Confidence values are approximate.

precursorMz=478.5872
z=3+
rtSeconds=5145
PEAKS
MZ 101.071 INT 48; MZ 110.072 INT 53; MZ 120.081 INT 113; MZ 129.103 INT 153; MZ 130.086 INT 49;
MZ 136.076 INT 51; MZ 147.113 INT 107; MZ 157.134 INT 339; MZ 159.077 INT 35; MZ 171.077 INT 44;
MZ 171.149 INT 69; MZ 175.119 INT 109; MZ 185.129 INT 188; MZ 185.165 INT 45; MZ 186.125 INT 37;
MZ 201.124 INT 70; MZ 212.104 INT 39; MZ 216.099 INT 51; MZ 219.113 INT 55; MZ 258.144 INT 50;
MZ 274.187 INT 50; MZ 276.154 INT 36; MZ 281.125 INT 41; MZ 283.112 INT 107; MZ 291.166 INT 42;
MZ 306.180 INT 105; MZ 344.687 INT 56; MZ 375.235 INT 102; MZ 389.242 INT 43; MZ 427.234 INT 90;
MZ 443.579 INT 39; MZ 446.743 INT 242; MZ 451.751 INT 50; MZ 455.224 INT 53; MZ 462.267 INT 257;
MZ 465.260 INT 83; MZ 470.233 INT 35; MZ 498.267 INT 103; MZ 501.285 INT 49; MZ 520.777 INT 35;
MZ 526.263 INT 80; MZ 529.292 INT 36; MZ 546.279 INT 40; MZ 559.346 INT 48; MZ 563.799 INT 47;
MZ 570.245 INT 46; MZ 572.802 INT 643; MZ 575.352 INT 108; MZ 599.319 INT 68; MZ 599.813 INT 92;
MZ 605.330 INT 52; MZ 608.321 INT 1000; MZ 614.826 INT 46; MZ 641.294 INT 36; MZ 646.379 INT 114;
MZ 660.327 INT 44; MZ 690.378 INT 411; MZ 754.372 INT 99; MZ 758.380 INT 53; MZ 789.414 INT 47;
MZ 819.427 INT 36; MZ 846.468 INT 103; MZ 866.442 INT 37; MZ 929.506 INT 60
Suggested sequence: LASQM(cam)GVDLSTVR (weak, 45%); alternatively (cam)-LASQMGVDLSTVR (very weak, 5%)
Identified fragments, assuming the first:
y1+: 175.119
y2+: 274.187
y3+: 375.235
y4+: 462.267
y5+: 575.352
y6+: 690.378
y8+: 846.468
b2+: 185.129
a2+: 157.134
imm Q: 101.071

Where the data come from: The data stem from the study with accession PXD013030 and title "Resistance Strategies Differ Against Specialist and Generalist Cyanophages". The sample: organism: Synechococcus; treatment: cyanophage infection. Protease used: trypsin. Instrument used: Q Exactive. Fragmentation used: HCD.